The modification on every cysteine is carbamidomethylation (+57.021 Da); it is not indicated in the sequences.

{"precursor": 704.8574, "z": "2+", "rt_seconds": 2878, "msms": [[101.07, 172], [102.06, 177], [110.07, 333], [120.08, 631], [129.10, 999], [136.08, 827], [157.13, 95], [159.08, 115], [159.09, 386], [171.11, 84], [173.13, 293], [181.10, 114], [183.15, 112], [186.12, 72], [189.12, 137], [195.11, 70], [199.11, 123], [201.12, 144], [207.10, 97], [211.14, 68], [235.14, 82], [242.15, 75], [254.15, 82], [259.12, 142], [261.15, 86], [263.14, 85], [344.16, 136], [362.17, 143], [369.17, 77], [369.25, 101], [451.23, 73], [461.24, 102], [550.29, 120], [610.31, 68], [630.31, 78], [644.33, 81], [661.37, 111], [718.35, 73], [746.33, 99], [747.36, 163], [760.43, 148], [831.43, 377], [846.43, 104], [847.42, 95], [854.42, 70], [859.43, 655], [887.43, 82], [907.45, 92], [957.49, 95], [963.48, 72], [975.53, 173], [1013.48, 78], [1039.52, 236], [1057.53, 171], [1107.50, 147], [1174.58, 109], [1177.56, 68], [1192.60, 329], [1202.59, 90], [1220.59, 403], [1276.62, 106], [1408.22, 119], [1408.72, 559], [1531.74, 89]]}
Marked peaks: 189.12 (y2 +VA); 550.29 (y5 +PTY); 242.15 (b3 +IAG); 859.43 (b8); 1057.53 (b10 +PT); 1220.59 (b11 +Y); 171.11 (y2-H2O); 1039.52 (b10-H2O); 157.13 (a2); 831.43 (a8); 1192.60 (a11); 344.16 (internal PTY-H2O); 362.17 (internal PTY); 461.24 (internal PTYV); 136.08 (immonium Y)
Rank 1: IAGMCRGIPTYVA
ID confidence: good, 90%
Chemical formula: C61H101N17O17S2
Explained intensity: 34%
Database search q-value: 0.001
Measured neutral mass: 1407.700 Da
Order taken from the database: I1-G3, M4-I8, P9-T10, V12-A13

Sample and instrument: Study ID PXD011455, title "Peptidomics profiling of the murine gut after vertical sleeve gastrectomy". Derived from Mus musculus. The study asks whether raised plasma GLP-1 and PYY after bariatric surgery come from changes in gut hormone production. Peptides were profiled in stomach, intestinal regions and pancreas of mice after vertical sleeve gastrectomy or sham surgery. Sample conditions: extract: 80% acetonitrile supernatant, HLB solid phase extraction, reduced and alkylated peptides. The peptides were analyzed without enzymatic digestion. Data were collected on Q Exactive.